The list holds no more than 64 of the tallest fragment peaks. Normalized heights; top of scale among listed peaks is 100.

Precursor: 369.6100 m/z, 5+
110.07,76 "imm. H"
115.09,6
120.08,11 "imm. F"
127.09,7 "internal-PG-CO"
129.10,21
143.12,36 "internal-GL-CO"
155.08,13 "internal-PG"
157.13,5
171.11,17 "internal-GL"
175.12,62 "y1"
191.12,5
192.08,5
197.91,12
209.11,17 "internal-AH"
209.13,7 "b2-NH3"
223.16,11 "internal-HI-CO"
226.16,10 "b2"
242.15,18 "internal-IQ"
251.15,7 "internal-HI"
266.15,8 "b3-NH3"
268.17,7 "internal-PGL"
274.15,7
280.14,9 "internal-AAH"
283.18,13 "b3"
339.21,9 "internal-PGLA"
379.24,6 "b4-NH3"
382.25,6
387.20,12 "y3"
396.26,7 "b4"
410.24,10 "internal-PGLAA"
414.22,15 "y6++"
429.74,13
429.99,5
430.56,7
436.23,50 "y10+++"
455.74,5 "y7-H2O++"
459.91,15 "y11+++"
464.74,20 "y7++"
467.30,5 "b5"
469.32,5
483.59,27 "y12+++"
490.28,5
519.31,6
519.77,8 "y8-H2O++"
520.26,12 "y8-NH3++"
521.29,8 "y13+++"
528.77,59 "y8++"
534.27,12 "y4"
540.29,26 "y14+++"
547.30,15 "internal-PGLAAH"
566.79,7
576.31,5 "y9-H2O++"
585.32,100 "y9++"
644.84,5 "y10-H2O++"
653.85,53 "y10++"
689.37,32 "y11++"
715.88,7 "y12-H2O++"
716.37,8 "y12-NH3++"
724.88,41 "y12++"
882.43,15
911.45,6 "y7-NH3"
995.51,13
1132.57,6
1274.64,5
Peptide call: KPGLAAHIQTHRFPDR [0.99]
Modifications: none | Elemental formula: C82H130N28O21 | Calculated mass: 1842.9965 Da | Precursor error: +9.2 ppm | Matched intensity: 86% | Bond coverage: 12 of 15 | Protein match: Mitogen-activated protein kinase kinase kinase kinase 5 (MAP4K5, Q9Y4K4) | Organism: Homo sapiens | Residues whose order the peaks leave open: K1-P2, H11-R12, P14-D15

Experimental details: The sample was sourced from Homo sapiens. Sample details: strain: HEK293; material: cells; fraction: 04. Peptides were produced with trypsin as the protease. The technique used to fragment the peptides was HCD.